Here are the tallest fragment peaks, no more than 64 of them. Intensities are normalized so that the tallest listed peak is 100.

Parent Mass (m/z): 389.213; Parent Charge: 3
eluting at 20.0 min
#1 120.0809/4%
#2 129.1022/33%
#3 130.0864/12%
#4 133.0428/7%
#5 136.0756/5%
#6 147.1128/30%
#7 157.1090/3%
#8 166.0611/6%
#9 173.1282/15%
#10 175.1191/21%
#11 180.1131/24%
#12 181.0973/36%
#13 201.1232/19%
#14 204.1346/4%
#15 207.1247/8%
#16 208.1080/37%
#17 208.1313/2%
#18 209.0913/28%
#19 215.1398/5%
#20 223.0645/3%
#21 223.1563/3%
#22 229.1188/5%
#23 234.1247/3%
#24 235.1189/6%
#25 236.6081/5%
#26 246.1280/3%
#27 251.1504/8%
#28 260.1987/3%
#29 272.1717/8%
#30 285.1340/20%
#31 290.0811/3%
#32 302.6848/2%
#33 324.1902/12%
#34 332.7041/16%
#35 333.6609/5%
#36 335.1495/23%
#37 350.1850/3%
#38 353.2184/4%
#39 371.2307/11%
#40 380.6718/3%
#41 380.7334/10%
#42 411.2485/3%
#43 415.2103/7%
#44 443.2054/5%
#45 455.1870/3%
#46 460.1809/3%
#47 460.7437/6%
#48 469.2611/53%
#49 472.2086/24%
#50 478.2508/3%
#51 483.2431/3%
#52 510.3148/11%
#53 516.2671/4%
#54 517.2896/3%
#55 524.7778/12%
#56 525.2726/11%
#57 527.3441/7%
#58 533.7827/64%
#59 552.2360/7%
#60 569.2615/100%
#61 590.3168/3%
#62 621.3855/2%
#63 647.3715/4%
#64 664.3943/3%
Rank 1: VEC[Carbamidomethyl]LHVRPR, 99%
Mods: carbamidomethylation on C3; Backbone bonds with an ion: 6 of 8; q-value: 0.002; Protein match: Alpha-2-macroglobulin (LOC127362165, A0A8P4G730); Position in protein: 649-657; Taxon: Dicentrarchus labrax; Precursor neutral mass: 1164.617 Da; Order taken from the database: C3-L4, V6-R7
Interpreted peaks: 133.0428 immonium C(cam), 157.1090 y1-H2O, 175.1191 y1, 201.1232 a2, 229.1188 b2, 272.1717 y2, 324.1902 y5-NH3^2, 332.7041 y5^2, 380.7334 y6-NH3^2, 411.2485 y3-NH3, 460.7437 y7-NH3^2, 469.2611 y7^2, 510.3148 y4-NH3, 524.7778 y8-H2O^2, 525.2726 y8-NH3^2, 527.3441 y4, 533.7827 y8^2, 647.3715 y5-NH3, 664.3943 y5

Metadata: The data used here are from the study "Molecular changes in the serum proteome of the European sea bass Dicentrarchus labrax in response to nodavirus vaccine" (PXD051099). Taxonomy: Dicentrarchus labrax. Sample conditions: material: blood serum. Digestion protease: trypsin. Measured on Orbitrap Exploris 480.